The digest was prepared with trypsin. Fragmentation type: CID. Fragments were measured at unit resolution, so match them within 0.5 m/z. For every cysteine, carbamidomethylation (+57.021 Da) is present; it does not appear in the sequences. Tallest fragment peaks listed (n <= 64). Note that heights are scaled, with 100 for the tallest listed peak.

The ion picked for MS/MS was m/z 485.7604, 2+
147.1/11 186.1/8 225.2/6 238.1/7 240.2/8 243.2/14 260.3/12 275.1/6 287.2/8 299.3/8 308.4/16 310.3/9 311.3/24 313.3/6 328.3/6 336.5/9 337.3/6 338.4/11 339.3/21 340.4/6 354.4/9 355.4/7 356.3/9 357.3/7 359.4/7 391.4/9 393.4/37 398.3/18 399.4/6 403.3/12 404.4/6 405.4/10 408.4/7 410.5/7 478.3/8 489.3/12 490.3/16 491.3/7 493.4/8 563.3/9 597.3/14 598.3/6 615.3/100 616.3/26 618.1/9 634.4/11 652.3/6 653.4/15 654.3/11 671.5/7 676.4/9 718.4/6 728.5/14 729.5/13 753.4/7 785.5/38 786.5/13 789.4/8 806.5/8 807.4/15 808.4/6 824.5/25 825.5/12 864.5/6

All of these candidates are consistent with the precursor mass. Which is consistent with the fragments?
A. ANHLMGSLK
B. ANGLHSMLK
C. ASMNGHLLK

Best fit: B
Per candidate, the matched b and y ions number 8 for A, 14 for B and 7 for C.

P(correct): 99%
Explained peaks:
147.1 → y1
260.3 → y2
391.4 → y3
478.3 → y4
615.3 → y5
308.4 → y5++
728.5 → y6
785.5 → y7
393.4 → y7++
186.1 → b2
243.2 → b3
356.3 → b4
493.4 → b5
824.5 → b8
225.2 → b3-H2O
339.3 → b4-NH3
563.3 → b6-NH3
806.5 → b8-H2O
807.4 → b8-NH3
328.3 → a4
616.3 → y5 isotope
786.5 → y7 isotope
808.4 → b8-NH3 isotope
825.5 → b8 isotope